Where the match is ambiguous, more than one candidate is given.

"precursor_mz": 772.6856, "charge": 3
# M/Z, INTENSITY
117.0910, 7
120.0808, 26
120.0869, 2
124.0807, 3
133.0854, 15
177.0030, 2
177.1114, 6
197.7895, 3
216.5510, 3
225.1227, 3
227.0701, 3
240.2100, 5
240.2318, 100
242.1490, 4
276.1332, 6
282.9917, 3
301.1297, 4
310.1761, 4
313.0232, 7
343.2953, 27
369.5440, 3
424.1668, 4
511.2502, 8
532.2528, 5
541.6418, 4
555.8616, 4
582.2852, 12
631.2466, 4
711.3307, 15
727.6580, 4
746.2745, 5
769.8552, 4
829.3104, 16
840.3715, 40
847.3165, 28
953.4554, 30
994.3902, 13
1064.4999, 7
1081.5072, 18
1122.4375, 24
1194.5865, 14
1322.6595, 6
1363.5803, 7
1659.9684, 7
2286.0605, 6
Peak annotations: imm(F) = 120.0808, QL internal = 242.1490, FQ internal = 276.1332, b2 = 301.1297, y2 = 310.1761, b7 2+ = 424.1668, y5 = 511.2502, y10-H2O 2+ = 532.2528, y6 = 582.2852, b5 = 631.2466, y7 = 711.3307, b6 = 746.2745, b7-H2O = 829.3104, y8 = 840.3715, b7 = 847.3165, y9 = 953.4554, b8 = 994.3902, y10-NH3 = 1064.4999, y10 = 1081.5072, b9 = 1122.4375, y11 = 1194.5865, y12 = 1322.6595, b11 = 1363.5803
Potential peptides:
- HYSNEDTFQLQIEEAGGSYK	confident
Modified residues: none
Formula: C101H146N26O37
Share of listed intensity explained: 58%
From protein: Grainyhead-like protein 1 homolog (GRHL1, Q9NZI5)
Position in protein: 593-612
Stretches of unproven order: H1-Y2, S3-E5, G16-S18, Y19-K20

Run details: Sample origin: Homo sapiens. The proteins were cleaved with trypsin. Fragmentation: HCD.